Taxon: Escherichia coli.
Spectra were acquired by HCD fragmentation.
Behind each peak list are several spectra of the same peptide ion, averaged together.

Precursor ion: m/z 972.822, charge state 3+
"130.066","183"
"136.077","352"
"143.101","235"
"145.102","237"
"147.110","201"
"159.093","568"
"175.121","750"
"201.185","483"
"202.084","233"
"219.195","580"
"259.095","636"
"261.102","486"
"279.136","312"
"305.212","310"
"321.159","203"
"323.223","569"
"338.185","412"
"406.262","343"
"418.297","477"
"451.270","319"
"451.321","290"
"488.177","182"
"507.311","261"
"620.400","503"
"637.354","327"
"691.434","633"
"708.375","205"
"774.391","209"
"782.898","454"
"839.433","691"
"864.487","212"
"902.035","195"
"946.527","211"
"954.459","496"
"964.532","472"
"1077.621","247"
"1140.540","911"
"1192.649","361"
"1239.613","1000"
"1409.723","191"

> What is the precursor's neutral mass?
The value is 2915.444 Da, the product of (m/z − 1.00728) and 3.

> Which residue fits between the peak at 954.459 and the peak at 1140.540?
Gap of 186.081 observed, consistent with residue mass 186.079 for tryptophan (W).

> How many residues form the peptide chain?
23 amino acid residues.

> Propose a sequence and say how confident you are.
[+304.2054]-TTLAGDTLDNSNGIVWDMAWLYR [0.99]

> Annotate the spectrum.
136.077,imm Y
159.093,imm W
175.121,y1
202.084,int(NS)
305.212,intact tag
321.159,y2-NH3
338.185,y2
406.262,b1
451.270,y3
507.311,b2
620.400,b3
637.354,y4
691.434,b4
839.433,y6
946.527,b7-H2O
954.459,y7
964.532,b7
1077.621,b8
1140.540,y8
1192.649,b9
1239.613,y9
1409.723,y11

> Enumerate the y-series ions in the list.
y1, y2, y3, y4, y6, y7, y8, y9 and y11.